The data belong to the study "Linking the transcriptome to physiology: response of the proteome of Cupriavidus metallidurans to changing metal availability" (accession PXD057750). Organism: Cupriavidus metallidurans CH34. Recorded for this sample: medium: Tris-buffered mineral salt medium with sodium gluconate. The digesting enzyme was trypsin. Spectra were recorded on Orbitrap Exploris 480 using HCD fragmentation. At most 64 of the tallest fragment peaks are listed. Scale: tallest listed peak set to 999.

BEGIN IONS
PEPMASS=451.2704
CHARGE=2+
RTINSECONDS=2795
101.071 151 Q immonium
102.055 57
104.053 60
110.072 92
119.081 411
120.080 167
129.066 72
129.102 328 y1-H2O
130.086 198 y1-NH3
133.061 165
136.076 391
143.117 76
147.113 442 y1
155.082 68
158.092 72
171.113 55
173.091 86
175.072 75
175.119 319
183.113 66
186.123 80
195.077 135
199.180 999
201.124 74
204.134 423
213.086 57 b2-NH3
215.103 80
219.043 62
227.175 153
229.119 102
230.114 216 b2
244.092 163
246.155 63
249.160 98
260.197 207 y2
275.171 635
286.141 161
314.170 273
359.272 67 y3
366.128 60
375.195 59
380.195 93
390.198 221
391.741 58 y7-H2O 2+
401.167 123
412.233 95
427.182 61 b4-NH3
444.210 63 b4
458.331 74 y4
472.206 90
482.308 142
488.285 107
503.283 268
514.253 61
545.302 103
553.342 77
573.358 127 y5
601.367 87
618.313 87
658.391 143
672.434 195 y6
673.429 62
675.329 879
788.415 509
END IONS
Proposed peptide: TQVDVVLK
Probability correct: 0.99
Next best: none close
Modified residues: none
Chemical formula: C40H72N10O13
Theoretical neutral mass: 900.5280 Da
Cleavages seen: 6 of 7
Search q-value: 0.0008
Taxon: Cupriavidus metallidurans
Neutral mass: 900.526 Da
Order not fixed by the main ion series: T1-Q2